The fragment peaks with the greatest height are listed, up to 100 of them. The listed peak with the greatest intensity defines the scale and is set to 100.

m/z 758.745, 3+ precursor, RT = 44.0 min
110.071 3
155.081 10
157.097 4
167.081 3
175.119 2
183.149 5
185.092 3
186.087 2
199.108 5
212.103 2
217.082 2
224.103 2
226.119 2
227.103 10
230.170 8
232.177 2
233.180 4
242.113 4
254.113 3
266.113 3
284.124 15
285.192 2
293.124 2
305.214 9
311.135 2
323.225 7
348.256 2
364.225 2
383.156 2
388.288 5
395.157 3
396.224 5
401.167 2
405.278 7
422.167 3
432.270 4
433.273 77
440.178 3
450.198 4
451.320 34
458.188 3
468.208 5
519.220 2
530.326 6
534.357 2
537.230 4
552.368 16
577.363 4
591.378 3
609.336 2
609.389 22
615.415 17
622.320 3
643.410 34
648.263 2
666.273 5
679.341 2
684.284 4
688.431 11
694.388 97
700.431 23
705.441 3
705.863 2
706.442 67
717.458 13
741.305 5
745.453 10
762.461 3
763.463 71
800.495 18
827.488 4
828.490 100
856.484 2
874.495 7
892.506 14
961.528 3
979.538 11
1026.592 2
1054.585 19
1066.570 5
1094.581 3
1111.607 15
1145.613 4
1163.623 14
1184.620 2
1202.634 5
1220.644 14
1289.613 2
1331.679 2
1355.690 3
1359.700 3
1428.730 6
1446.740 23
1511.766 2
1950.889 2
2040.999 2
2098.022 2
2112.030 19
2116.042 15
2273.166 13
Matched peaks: 451.320 = y1 +K[TMTpro] | 552.368 = y2 +T | 609.389 = y3 +G | 706.442 = y4 +P | 763.463 = y5 +G | 892.506 = y6 +E | 979.538 = y7 +S | 1066.570 = y8 +S | 1163.623 = y9 +P | 1220.644 = y10 +G | 1446.740 = y12 +PE | 433.273 = b1 +[TMTpro]-Q | 530.326 = b2 +P | 643.410 = b3 +I | 700.431 = b4 +G | 828.490 = b5 +Q | 1054.585 = b7 +PE | 1111.607 = b8 +G | 1511.766 = b12 | 534.357 = y2-H2O | 591.378 = y3-H2O | 688.431 = y4-H2O | 745.453 = y5-H2O | 874.495 = y6-H2O | 961.528 = y7-H2O | 1145.613 = y9-H2O | 1202.634 = y10-H2O | 1331.679 = y11-H2O | 1428.730 = y12-H2O | 1094.581 = b8-NH3 | 405.278 = a1 | 615.415 = a3 | 800.495 = a5 | 1026.592 = a7 | 155.081 = internal GP | 157.097 = internal PS-CO | 167.081 = internal PS-H2O | 185.092 = internal PS | 186.087 = internal GQ | 199.108 = internal PE-CO | 212.103 = internal GPG | 217.082 = internal SE | 224.103 = internal GPS-H2O | 226.119 = internal QP | 227.103 = internal PE | 242.113 = internal GPS | 266.113 = internal PEG-H2O | 284.124 = internal PEG | 396.224 = internal PIGQ | 401.167 = internal PSSE | 458.188 = internal PSSEG | 468.208 = internal PEGPS | 622.320 = internal PIGQPE | 305.214 = whole tag
Leading candidate: [TMTpro]-QPIGQPEGPSSEGPGTK[TMTpro]
Reliability: almost certain
Mods: a TMTpro tag on the N-terminus and a TMTpro tag on K17 | Chemical formula: C86[13C]14H162N22[15N]4O33 | Calculated monoisotopic mass: 2273.2149 Da | From protein: Similar to RalBP1 associated Eps domain containing protein 2 (RalBP1-interacting protein 2) (Predicted) (Reps2, A6K2P2) | Location: 218-234 | Species: Rattus norvegicus | Stretches of unproven order: P6-E7

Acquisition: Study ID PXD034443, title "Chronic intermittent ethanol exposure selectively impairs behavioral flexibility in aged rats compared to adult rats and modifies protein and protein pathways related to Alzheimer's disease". The sample under study is from Rattus norvegicus. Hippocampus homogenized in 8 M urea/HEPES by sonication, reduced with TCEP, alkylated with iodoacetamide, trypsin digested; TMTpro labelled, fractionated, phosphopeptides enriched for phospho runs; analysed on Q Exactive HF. The sample: material: hippocampus; time: aged (70 weeks old at start); tmt mix: ethanol gavage and water gavage rats; fraction: 20. Peptides were produced with trypsin as the protease. Mass spectrometer: Q Exactive HF.